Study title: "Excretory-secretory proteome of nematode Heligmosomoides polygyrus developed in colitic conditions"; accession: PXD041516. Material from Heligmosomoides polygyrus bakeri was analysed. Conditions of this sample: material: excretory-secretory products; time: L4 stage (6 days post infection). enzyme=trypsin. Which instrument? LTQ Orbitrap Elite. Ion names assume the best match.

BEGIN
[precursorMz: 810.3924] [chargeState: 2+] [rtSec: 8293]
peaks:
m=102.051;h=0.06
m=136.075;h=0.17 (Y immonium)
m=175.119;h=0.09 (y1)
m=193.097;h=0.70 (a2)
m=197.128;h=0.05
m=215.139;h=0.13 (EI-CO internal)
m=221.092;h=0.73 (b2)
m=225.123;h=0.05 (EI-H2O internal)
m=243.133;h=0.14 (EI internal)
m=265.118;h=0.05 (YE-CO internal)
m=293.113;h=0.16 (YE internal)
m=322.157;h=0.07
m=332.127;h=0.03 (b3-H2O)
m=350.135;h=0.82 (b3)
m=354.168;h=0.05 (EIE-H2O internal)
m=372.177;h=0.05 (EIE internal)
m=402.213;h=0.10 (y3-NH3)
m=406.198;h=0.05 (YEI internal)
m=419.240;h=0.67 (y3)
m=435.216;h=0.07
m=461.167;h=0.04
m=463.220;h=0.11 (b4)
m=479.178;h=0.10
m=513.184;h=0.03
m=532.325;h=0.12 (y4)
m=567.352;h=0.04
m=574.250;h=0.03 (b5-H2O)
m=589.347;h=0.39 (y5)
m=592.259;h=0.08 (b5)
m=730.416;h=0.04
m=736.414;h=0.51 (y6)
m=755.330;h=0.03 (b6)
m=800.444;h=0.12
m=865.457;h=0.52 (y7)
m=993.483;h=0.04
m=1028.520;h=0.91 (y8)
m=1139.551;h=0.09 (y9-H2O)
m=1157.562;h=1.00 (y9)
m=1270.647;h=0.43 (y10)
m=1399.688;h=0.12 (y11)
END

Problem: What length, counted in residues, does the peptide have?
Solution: Residues: 13.

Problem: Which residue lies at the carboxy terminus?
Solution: Arginine, written R.

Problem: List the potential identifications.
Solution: GYEIEYEFGLPFR (confidence 0.99)